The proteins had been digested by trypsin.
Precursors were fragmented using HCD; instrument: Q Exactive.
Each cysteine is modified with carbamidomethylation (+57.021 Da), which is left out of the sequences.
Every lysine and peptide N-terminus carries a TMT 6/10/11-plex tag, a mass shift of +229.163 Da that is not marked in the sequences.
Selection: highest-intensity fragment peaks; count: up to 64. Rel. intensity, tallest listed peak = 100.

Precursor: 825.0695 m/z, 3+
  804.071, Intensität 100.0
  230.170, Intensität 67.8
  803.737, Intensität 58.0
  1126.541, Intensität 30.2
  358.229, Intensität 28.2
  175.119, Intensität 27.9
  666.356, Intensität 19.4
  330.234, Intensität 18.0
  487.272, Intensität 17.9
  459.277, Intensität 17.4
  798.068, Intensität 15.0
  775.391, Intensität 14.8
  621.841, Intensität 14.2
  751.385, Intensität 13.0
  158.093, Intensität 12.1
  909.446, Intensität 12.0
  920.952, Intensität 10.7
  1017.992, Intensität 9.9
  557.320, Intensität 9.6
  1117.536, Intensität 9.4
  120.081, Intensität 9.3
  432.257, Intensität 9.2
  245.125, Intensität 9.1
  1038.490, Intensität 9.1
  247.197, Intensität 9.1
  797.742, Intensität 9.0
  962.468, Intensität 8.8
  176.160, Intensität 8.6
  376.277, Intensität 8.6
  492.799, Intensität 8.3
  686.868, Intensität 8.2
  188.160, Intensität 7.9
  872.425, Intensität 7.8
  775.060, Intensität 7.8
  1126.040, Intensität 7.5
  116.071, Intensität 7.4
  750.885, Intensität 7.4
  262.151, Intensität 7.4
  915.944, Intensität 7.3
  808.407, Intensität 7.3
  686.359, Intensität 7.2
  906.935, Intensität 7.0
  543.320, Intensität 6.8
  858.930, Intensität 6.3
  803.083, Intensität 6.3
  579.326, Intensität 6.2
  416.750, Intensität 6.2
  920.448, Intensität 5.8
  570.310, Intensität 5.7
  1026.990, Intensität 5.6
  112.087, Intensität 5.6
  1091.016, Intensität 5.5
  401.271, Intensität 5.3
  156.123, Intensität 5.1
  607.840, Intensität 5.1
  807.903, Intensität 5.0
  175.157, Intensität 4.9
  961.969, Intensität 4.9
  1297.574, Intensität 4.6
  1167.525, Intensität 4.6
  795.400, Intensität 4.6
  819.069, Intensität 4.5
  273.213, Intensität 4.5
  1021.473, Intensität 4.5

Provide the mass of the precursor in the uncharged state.
Subtract 1.00728 from the m/z and multiply the result by 3: 2472.187 Da.

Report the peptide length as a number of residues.
Number of residues: 17.

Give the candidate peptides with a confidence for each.
QEM(ox)GKEEEENESFGLSR (confidence 0.99)

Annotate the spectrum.
112.09 [imm(R-17)], 120.08 [imm(F)], 158.09 [y1-17], 175.12 [y1], 230.17 [intact tag], 245.13 [y2-17], 262.15 [y2], 330.23 [a1], 358.23 [b1], 432.26 [y4], 459.28 [a2], 487.27 [b2], 570.31 [b3-64], 579.33 [y5], 666.36 [y6], 795.40 [y7], 803.74 [parent-64(3+)], 804.07 [parent-64(3+) 13C], 819.07 [parent-18(3+)], 909.45 [y8], 920.45 [y14(2+)], 920.95 [y14(2+) 13C], 1021.47 [b13(2+)], 1038.49 [y9], 1167.53 [y10]